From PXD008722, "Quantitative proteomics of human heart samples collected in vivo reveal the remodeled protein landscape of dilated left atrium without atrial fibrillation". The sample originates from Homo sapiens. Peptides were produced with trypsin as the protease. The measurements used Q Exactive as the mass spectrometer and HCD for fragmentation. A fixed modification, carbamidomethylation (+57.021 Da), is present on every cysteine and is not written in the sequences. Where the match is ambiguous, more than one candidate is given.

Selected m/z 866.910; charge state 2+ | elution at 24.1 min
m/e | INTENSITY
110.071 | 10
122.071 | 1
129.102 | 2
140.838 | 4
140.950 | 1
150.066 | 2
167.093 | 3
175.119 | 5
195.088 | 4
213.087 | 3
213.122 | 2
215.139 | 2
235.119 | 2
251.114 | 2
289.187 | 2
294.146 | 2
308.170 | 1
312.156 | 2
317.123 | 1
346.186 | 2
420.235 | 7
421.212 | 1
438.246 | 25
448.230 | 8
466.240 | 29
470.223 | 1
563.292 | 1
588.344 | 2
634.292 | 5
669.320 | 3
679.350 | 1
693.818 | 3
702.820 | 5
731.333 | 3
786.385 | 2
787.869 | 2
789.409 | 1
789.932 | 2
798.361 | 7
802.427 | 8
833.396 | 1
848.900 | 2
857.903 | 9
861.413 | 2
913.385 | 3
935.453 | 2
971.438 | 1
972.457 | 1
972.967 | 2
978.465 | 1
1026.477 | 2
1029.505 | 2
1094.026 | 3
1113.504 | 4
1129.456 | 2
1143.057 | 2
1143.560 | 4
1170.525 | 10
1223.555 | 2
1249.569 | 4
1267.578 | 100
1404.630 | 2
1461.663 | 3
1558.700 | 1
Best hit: GTLGHPGSLDETTYER 0.99
Modified residues: none
Calculated monoisotopic mass: 1731.8064 Da
Matched intensity: 80%
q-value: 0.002
Protein: Frataxin, mitochondrial (FXN, Q16595)
Protein positions: 82-97
Cleavage: one end was not made by the enzyme
Interpreted peaks:
110.071 H immonium
167.093 int(GH-CO)
175.119 y1
195.088 int(GH)
215.139 int(TL)
235.119 int(HP)
308.170 int(LGH)
438.246 a5
448.230 b5-H2O
466.240 b5
470.223 int(PGSLD)
563.292 b6
634.292 y11²⁺
669.320 y5
693.818 y12-H2O²⁺
702.820 y12²⁺
731.333 y13²⁺
787.869 y14²⁺
798.361 y6
802.427 b9-H2O
857.903 parent-H2O²⁺
913.385 y7
935.453 b10
1026.477 y8
1113.504 y9
1170.525 y10
1249.569 y11-H2O
1267.578 y11
1404.630 y12
1461.663 y13
1558.700 b15